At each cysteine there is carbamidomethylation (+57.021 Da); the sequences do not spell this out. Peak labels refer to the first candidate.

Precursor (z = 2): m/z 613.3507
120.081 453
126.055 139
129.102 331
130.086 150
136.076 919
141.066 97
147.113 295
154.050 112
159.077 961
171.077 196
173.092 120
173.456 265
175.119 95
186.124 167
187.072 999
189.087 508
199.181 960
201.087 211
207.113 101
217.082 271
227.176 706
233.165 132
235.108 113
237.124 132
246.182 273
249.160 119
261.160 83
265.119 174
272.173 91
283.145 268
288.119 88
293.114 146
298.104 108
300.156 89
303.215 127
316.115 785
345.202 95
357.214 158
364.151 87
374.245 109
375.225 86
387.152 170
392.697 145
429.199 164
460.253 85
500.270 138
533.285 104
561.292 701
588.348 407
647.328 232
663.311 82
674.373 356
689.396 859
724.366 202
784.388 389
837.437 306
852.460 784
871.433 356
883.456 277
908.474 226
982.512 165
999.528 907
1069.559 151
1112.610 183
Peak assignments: 147.113 [y1 +K], 303.215 [y2 +R], 588.348 [y5 +GVE], 689.396 [y6 +T], 345.202 [y6^2+], 852.460 [y7 +Y], 999.528 [y8 +F], 500.270 [y8^2+], 1112.610 [y9 +L], 227.176 [b2 +IL], 374.245 [b3 +F], 129.102 [y1-18], 130.086 [y1-17], 199.181 [a2], 120.081 [F immonium], 136.076 [Y immonium]
Leading candidate: ILFYTGVERK (confidence 99%)
PTMs: none | Chemical formula: C58H92N14O15 | Calculated monoisotopic mass: 1224.6867 Da | Intensity explained: 40% | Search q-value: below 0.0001 | Protein match: Elongation factor G (fusA, Q8R602) | Position in protein: 30-39 | Taxon: Fusobacterium nucleatum | Precursor neutral mass: 1224.687 Da | Stretches of unproven order: G6-E8

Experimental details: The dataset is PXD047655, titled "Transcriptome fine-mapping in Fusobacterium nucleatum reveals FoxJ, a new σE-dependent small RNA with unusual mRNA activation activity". The sample derives from Fusobacterium nucleatum subsp. nucleatum ATCC 23726. Sample details: strain: ATCC 23726; material: cells; genome: NZ_CP028109.1. Enzyme: trypsin. Which instrument and fragmentation? Orbitrap Fusion and HCD.